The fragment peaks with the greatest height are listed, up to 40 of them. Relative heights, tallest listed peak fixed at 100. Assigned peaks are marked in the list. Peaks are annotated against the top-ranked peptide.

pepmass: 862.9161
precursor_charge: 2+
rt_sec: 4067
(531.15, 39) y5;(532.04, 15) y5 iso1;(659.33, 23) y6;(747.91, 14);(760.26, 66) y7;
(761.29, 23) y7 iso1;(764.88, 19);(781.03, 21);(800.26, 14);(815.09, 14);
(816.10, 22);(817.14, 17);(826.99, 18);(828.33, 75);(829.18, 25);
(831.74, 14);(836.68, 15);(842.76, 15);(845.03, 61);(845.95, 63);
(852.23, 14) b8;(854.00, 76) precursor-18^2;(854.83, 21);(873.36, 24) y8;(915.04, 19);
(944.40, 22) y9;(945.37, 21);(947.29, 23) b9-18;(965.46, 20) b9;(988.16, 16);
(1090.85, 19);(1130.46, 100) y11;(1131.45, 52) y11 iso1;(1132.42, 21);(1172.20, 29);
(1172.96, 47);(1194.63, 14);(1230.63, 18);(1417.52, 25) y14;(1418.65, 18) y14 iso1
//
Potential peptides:
1. FC(cam)STVGEALTQGGLER - highly likely
Modifications: carbamidomethylation on C2
Chemical formula: C72H117N21O26S
Precursor error: -1.3 ppm
Bond coverage: 7 of 15
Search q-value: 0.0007

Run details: Sample: Pieris rapae rapae. The study characterizes the sperm proteome of the Cabbage White butterfly, comparing fertilizing eupyrene sperm with anucleate apyrene sperm. Sperm morphs were separated by panning from wild-caught adult males, pooled three males per biological replicate (six per morph), and analyzed label-free with technical replicates. The sample: health: wild-caught adult male. Proteolysis was carried out with trypsin. Acquisition details: instrument Orbitrap Fusion Lumos, fragmentation CID. MS2 resolution: low (0.5 m/z tolerance).